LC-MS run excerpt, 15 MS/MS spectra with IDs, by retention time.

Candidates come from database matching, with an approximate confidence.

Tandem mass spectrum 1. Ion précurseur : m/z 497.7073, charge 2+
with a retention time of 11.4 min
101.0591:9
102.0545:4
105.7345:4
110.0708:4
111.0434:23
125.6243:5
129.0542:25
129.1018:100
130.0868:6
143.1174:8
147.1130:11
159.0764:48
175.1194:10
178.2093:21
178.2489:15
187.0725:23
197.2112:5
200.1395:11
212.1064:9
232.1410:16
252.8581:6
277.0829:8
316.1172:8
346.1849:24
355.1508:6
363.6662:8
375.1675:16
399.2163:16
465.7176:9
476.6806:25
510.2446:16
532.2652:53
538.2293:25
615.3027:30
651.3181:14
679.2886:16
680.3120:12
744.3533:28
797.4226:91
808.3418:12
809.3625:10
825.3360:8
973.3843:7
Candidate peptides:
#1 DAEM[Oxidation]WNGR, probability 99%
Chemical formula: C40H59N13O15S
Calculated mass: 993.3974 Da
Share of listed intensity explained: 28%
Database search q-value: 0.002
Source protein: Uncharacterized protein (I4F81_009612, A0ACC3CB70)
Precursor neutral mass: 993.400 Da
Peak identities: 102.0545: imm. E, 159.0764: a2, 175.1194: y1, 187.0725: b2, 232.1410: y2, 316.1172: b3, 346.1849: y3, 532.2652: y4, 615.3027: y5-CH4SO, 808.3418: y6

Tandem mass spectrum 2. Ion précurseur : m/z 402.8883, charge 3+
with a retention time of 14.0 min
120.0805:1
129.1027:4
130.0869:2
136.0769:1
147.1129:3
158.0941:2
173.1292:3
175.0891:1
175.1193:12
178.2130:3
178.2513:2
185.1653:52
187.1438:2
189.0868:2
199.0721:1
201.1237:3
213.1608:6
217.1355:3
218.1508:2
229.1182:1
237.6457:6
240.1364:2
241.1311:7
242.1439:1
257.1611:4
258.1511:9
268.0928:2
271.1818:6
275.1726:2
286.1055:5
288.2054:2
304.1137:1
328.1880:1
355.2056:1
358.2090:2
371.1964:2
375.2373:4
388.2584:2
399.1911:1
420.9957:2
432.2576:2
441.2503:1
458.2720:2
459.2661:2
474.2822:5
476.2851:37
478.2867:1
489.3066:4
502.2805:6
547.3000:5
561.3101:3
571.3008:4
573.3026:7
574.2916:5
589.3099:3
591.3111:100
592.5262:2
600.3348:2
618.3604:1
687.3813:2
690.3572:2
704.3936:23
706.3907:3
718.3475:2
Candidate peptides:
#1 TRPFSETLQK, probability 90%
Chemical formula: C53H87N15O17
Calculated mass: 1205.6404 Da
Share of listed intensity explained: 16%
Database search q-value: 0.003
Source protein: Uncharacterized protein (I4F81_012240, A0ACC3CHW7)
Precursor neutral mass: 1205.643 Da
Peak identities: 120.0805: imm. F, 129.1027: y1-H2O, 130.0869: y1-NH3, 147.1129: y1, 241.1311: b2-NH3, 257.1611: y2-H2O, 258.1511: b2, 275.1726: y2, 355.2056: b3, 388.2584: y3, 474.2822: a4, 489.3066: y4, 502.2805: b4, 571.3008: b5-H2O, 589.3099: b5, 600.3348: y5-H2O, 690.3572: a6, 718.3475: b6
Probably mixed in: VIDTSIR (2+, m/z 402.24): 175.1193: y1, 213.1608: b2, 288.2054: y2, 328.1880: b3, 375.2373: y3, 476.2851: y4, 591.3111: y5, 704.3936: y6

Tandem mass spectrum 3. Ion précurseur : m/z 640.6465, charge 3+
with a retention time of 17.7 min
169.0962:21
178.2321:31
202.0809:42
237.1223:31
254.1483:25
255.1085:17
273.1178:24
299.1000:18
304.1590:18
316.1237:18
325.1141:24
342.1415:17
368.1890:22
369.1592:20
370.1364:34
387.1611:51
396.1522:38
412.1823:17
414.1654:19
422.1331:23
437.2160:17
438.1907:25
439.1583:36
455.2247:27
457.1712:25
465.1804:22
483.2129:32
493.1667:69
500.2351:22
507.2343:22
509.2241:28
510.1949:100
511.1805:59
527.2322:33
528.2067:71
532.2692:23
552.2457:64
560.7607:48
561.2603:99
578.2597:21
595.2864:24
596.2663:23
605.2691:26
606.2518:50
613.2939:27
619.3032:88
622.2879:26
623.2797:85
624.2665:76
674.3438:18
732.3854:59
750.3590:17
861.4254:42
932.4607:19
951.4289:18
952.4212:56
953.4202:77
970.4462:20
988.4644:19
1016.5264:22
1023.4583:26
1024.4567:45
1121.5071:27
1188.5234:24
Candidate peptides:
#1 KVAAETDDGTAELSVEER, probability 90%
Chemical formula: C78H130N22O34
Calculated mass: 1918.9120 Da
Share of listed intensity explained: 14%
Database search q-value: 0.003
Source protein: Uncharacterized protein (I4F81_000676, A0ACC3BJH8)
Precursor neutral mass: 1918.918 Da
Peak identities: 304.1590: y2, 532.2692: y4, 619.3032: y5, 732.3854: y6, 861.4254: y7, 932.4607: y8, 970.4462: b10-H2O, 988.4644: b10, 1188.5234: b12

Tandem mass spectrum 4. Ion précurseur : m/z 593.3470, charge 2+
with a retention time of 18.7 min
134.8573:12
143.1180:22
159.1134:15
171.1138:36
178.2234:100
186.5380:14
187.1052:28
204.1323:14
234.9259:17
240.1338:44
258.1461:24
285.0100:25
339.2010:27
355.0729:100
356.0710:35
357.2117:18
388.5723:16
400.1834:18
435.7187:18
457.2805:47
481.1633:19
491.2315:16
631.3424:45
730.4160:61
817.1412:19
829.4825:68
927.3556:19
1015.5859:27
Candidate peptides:
#1 VASVVVSSPGVGK, probability 99%
Chemical formula: C52H92N14O17
Calculated mass: 1184.6765 Da
Share of listed intensity explained: 51%
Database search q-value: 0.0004
Source protein: Uncharacterized protein (I4F81_006083, A0ACC3C0A5)
Precursor neutral mass: 1184.679 Da
Peak identities: 143.1180: a2, 171.1138: b2, 187.1052: y2-NH3, 204.1323: y2, 240.1338: b3-H2O, 258.1461: b3, 339.2010: b4-H2O, 357.2117: b4, 457.2805: y5, 631.3424: y7, 730.4160: y8, 829.4825: y9, 1015.5859: y11

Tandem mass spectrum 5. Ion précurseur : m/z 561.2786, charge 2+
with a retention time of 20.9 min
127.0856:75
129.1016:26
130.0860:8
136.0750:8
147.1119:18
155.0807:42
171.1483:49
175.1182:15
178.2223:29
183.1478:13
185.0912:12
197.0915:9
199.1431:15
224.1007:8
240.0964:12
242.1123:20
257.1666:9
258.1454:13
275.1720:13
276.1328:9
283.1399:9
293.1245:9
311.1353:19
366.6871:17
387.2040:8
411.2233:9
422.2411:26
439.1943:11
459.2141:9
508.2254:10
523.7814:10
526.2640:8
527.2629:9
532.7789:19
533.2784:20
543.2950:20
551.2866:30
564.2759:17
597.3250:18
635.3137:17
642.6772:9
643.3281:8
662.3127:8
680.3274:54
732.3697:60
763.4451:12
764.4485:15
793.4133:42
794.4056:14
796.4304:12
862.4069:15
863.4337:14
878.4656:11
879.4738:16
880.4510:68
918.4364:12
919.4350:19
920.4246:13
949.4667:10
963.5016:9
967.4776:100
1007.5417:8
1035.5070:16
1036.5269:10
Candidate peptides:
#1 GPSSLEEFQK, probability 99%
Chemical formula: C49H76N12O18
Calculated mass: 1120.5401 Da
Share of listed intensity explained: 50%
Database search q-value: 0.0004
Precursor neutral mass: 1120.543 Da
Peak identities: 127.0856: a2, 129.1016: y1-H2O, 130.0860: y1-NH3, 147.1119: y1, 155.0807: b2, 185.0912: int PS, 224.1007: b3-H2O, 242.1123: b3, 258.1454: y2-NH3, 275.1720: y2, 276.1328: int FQ, 311.1353: b4-H2O, 422.2411: y3, 533.2784: y4-H2O, 551.2866: y4, 662.3127: y5-H2O, 680.3274: y5, 793.4133: y6, 880.4510: y7, 949.4667: y8-H2O, 967.4776: y8
Probably mixed in: VVDPLARPIDDKGEPASNSTR (4+, m/z 560.05): 175.1182: y1, 199.1431: b2, 411.2233: b4, 564.2759: y5, 635.3137: y6, 732.3697: y7, 918.4364: y9

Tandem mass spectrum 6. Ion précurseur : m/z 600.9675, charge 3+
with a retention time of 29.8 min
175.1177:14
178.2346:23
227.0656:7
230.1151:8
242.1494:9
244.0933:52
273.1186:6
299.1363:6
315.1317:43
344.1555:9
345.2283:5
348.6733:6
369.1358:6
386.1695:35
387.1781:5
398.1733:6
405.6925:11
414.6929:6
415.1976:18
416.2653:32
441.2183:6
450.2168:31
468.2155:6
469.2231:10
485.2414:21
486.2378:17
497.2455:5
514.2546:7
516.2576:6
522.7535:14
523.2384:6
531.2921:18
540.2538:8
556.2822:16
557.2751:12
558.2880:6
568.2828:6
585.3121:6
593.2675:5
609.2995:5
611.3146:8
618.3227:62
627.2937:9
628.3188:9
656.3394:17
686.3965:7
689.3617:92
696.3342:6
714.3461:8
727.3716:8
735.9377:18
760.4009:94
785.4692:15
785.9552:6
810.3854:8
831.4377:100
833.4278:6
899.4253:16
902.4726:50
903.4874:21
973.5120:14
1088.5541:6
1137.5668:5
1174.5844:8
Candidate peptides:
#1 DQAAVAASNAAAAASDAAVR, probability 99%
Chemical formula: C72H121N25O29
Calculated mass: 1799.8762 Da
Share of listed intensity explained: 67%
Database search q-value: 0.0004
Source protein: Uncharacterized protein (I4F81_004211, A0ACC3BUN5)
Precursor neutral mass: 1799.881 Da
Peak identities: 175.1177: y1, 227.0656: b2-NH3, 230.1151: int AAS, 242.1494: int AAV, 244.0933: b2, 273.1186: int ASN, 315.1317: b3, 344.1555: int AASN, 345.2283: y3, 386.1695: b4, 416.2653: y4, 468.2155: b5-NH3, 485.2414: b5, 531.2921: y5, 556.2822: b6, 609.2995: b7-H2O, 618.3227: y6, 689.3617: y7, 696.3342: b8-H2O, 714.3461: b8, 760.4009: y8, 810.3854: b9-H2O, 831.4377: y9, 899.4253: b10, 902.4726: y10, 973.5120: y11, 1174.5844: y13

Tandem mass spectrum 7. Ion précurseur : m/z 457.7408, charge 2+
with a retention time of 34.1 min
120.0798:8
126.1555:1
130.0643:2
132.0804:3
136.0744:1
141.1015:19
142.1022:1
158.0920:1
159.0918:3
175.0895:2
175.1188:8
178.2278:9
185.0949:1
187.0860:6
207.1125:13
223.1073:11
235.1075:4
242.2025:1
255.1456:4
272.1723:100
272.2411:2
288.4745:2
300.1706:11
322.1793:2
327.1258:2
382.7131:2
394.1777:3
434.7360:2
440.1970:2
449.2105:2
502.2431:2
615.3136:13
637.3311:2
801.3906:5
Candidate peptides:
#1 LWLDDPR, probability 90%
Chemical formula: C42H63N11O12
Calculated mass: 913.4658 Da
Share of listed intensity explained: 58%
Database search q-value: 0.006
Precursor neutral mass: 913.467 Da
Peak identities: 158.0920: y1-NH3, 159.0918: imm. W, 175.1188: y1, 255.1456: y2-NH3, 272.1723: y2, 300.1706: b2, 615.3136: y5, 801.3906: y6

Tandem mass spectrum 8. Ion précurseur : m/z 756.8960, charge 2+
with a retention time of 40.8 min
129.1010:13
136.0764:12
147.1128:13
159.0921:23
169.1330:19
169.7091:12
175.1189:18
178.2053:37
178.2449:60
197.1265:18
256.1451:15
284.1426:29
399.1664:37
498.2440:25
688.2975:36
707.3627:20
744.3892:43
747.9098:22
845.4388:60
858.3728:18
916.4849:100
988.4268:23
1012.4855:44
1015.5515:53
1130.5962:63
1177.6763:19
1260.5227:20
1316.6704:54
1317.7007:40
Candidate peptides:
#1 VPWDVATGEQALAR, probability 99%
Chemical formula: C67H105N19O21
Calculated mass: 1511.7732 Da
Share of listed intensity explained: 56%
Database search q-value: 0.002
Source protein: Uncharacterized protein (I4F81_007475, A0ACC3C4R2)
Precursor neutral mass: 1511.777 Da
Peak identities: 159.0921: imm. W, 169.1330: a2, 175.1189: y1, 197.1265: b2, 399.1664: int PWD, 498.2440: b4, 707.3627: y13^2+, 744.3892: y7, 845.4388: y8, 916.4849: y9, 1015.5515: y10, 1130.5962: y11, 1316.6704: y12

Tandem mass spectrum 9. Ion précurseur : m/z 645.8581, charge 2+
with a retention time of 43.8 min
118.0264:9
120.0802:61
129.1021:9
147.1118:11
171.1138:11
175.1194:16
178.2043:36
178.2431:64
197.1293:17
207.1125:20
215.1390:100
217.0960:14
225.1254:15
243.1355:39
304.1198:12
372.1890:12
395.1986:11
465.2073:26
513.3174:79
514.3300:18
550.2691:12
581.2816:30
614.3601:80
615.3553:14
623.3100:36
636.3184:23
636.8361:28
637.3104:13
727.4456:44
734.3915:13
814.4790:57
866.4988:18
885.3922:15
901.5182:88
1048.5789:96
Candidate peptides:
#1 EIFSSLTPLQR, probability 99%
Chemical formula: C58H95N15O18
Calculated mass: 1289.6980 Da
Share of listed intensity explained: 60%
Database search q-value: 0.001
Precursor neutral mass: 1289.702 Da
Peak identities: 120.0802: imm. F, 175.1194: y1, 215.1390: a2, 225.1254: b2-H2O, 243.1355: b2, 372.1890: b3-H2O, 513.3174: y4, 614.3601: y5, 727.4456: y6, 814.4790: y7, 901.5182: y8, 1048.5789: y9

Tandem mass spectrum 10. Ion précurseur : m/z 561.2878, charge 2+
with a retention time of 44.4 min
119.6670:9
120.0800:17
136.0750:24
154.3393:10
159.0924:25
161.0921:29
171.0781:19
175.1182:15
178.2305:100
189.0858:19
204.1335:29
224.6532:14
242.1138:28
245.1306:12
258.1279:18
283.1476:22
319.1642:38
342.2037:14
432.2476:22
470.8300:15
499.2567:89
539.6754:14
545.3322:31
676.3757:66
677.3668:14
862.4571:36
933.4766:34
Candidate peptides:
#1 TSAWMLIDGK, probability 99%
Chemical formula: C50H80N12O15S
Calculated mass: 1120.5587 Da
Share of listed intensity explained: 51%
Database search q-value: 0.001
Source protein: Uncharacterized protein (I4F81_012731, A0ACC3CJH5)
Precursor neutral mass: 1120.561 Da
Peak identities: 159.0924: imm. W, 161.0921: a2, 171.0781: b2-H2O, 189.0858: b2, 204.1335: y2, 242.1138: b3-H2O, 319.1642: y3, 342.2037: int LID, 432.2476: y4, 545.3322: y5, 676.3757: y6, 862.4571: y7, 933.4766: y8

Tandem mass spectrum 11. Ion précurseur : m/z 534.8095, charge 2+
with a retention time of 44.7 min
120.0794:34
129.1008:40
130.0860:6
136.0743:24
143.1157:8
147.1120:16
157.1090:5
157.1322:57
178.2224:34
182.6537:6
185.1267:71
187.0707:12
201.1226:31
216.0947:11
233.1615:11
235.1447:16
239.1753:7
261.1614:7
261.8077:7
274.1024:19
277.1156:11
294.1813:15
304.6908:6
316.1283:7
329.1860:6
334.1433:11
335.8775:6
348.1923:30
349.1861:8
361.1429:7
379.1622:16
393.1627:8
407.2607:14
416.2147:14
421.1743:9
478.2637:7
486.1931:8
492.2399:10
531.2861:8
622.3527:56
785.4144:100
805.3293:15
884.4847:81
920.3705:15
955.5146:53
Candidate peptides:
#1 LAVYSQLFK, probability 99%
Chemical formula: C52H81N11O13
Calculated mass: 1067.6015 Da
Share of listed intensity explained: 65%
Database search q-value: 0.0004
Source protein: Uncharacterized protein (I4F81_007243, A0ACC3C421)
Precursor neutral mass: 1067.604 Da
Peak identities: 120.0794: imm. F, 129.1008: y1-H2O, 130.0860: y1-NH3, 136.0743: imm. Y, 147.1120: y1, 157.1322: a2, 185.1267: b2, 216.0947: int SQ, 294.1813: y2, 379.1622: int YSQ, 407.2607: y3, 478.2637: y8^2+, 492.2399: int YSQL, 622.3527: y5, 785.4144: y6, 884.4847: y7, 955.5146: y8

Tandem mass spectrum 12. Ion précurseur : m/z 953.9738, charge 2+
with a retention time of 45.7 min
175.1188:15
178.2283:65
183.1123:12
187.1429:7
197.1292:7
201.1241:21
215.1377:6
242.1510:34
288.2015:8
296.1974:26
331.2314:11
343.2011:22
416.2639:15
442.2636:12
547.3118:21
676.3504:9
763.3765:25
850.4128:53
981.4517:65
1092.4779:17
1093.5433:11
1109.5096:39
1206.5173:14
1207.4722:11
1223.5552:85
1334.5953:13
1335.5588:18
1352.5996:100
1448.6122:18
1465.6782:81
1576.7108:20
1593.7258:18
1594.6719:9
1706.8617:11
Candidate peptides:
#1 VTLQLENQMSSEMQLR, probability 99%
Chemical formula: C78H135N23O28S2
Calculated mass: 1905.9288 Da
Share of listed intensity explained: 85%
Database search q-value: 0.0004
Precursor neutral mass: 1905.933 Da
Peak identities: 175.1188: y1, 183.1123: b2-H2O, 187.1429: int TL-CO, 197.1292: int TL-H2O, 201.1241: b2, 215.1377: int TL, 242.1510: int LQ, 288.2015: y2, 296.1974: b3-H2O, 343.2011: int TLQ, 416.2639: y3, 442.2636: b4, 547.3118: y4, 676.3504: y5, 763.3765: y6, 850.4128: y7, 981.4517: y8, 1092.4779: y9-NH3, 1109.5096: y9, 1206.5173: y10-NH3, 1223.5552: y10, 1334.5953: y11-H2O, 1335.5588: y11-NH3, 1352.5996: y11, 1465.6782: y12, 1576.7108: y13-NH3, 1593.7258: y13

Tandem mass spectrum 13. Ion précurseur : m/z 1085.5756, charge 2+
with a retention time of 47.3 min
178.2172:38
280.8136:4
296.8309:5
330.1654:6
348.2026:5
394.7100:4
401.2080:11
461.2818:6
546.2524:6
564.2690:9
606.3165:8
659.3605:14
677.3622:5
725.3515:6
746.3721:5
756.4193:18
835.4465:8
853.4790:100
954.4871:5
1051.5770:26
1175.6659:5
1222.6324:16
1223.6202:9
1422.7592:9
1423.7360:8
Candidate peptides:
#1 TDLAYLASLGNPTPPPTAAATK, probability 90%
Chemical formula: C97H156N24O32
Calculated mass: 2169.1317 Da
Share of listed intensity explained: 65%
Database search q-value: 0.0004
Source protein: Uncharacterized protein (I4F81_007821, A0ACC3C5Z6)
Precursor neutral mass: 2169.137 Da
Peak identities: 330.1654: b3, 401.2080: b4, 546.2524: b5-H2O, 564.2690: b5, 659.3605: y7, 677.3622: b6, 756.4193: y8, 853.4790: y9, 1051.5770: y11, 1222.6324: y13, 1422.7592: y15

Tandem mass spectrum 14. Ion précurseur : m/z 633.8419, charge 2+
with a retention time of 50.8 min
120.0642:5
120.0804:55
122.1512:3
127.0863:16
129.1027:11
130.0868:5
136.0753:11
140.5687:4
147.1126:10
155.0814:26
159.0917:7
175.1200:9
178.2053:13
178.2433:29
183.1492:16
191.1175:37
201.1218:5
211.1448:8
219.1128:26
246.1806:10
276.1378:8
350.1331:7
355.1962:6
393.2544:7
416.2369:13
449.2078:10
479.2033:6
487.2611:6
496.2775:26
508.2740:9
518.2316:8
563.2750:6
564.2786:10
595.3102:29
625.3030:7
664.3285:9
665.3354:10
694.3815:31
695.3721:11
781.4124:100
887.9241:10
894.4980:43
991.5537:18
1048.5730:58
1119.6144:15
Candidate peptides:
#1 FAGPLSVSDFVK, probability 99%
Chemical formula: C60H91N13O17
Calculated mass: 1265.6656 Da
Share of listed intensity explained: 75%
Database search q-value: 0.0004
Source protein: Uncharacterized protein (I4F81_000446, A0ACC3BK11)
Precursor neutral mass: 1265.669 Da
Peak identities: 120.0804: imm. F, 127.0863: int GP-CO, 129.1027: y1-H2O, 130.0868: y1-NH3, 147.1126: y1, 155.0814: int GP, 183.1492: int PL-CO, 191.1175: a2, 211.1448: int PL, 219.1128: b2, 246.1806: y2, 276.1378: b3, 355.1962: int GPLS, 393.2544: y3, 449.2078: int VSDF, 496.2775: y9^2+, 508.2740: y4, 595.3102: y5, 694.3815: y6, 781.4124: y7, 894.4980: y8, 991.5537: y9, 1048.5730: y10, 1119.6144: y11

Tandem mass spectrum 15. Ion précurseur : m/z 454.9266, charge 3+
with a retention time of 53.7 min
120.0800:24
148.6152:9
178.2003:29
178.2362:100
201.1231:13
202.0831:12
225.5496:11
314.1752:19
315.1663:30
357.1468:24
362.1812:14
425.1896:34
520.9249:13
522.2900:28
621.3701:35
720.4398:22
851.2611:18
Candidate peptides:
#1 ISNLSQVVDFIK, probability 90%
Chemical formula: C62H103N15O19
Calculated mass: 1361.7555 Da
Share of listed intensity explained: 35%
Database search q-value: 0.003
Precursor neutral mass: 1361.758 Da
Peak identities: 120.0800: imm. F, 201.1231: b2, 315.1663: b3, 522.2900: y4, 621.3701: y5, 720.4398: y6

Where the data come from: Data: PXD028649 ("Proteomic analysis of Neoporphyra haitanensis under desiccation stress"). Sample: Pyropia haitanensis. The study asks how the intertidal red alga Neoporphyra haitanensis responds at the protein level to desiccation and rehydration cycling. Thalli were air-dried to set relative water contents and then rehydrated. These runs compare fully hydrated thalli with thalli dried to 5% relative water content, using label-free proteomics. Freeze-dried thalli lysed in SDT buffer, acetone-precipitated, trypsin-digested, desalted; peptides fractionated and analysed by nano-LC (Easy-nLC 1200, PepMap C18) MS/MS on an Orbitrap Fusion Lumos; label-free quantification. Digestion of the proteins employed trypsin. How were the spectra acquired? On Orbitrap Fusion Lumos, using HCD.